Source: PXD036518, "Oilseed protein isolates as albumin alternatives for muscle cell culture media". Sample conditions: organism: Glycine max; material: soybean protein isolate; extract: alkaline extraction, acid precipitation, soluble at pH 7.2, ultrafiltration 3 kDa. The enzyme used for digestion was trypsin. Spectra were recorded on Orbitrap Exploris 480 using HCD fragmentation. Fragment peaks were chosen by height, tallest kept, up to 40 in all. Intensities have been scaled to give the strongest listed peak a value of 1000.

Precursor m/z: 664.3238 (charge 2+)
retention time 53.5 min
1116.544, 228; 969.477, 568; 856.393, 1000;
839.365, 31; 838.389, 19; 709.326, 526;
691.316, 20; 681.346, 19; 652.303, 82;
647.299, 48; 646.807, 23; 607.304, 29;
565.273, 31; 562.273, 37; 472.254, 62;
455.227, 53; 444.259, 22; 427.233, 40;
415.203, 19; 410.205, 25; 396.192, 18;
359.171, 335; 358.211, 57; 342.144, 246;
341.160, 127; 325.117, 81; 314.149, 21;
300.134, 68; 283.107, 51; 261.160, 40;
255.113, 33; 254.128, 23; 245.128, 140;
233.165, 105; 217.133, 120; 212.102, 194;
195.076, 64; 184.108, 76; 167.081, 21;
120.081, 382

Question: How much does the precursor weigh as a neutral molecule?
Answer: In daltons, 1326.633, from (m/z − 1.00728) × 2.

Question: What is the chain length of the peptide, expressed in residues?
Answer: It contains 11 residues.

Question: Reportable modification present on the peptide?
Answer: No reportable modification.

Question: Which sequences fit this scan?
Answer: NPFLFGSNRFE
Probability correct: 99%

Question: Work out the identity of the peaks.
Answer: 565.273 y4, 652.303 y5, 709.326 y6, 856.393 y7, 969.477 y8, 1116.544 y9, 607.304 y10^2, 212.102 b2, 359.171 b3, 472.254 b4, 691.316 y6-H2O, 838.389 y7-H2O, 839.365 y7-NH3, 195.076 b2-NH3, 341.160 b3-H2O, 342.144 b3-NH3, 455.227 b4-NH3, 184.108 a2, 444.259 a4, 217.133 int(PF-CO), 233.165 int(FL-CO), 245.128 int(PF), 261.160 int(FL), 358.211 int(PFL), 415.203 int(GSNR), 120.081 imm(F)

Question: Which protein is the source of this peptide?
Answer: Beta-conglycinin alpha subunit 1 (CG-3, P0DO16, Glycine max), residues 194 to 204; the same sequence is also encoded elsewhere (other genes: 4).

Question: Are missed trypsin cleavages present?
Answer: 1 skipped, after R9.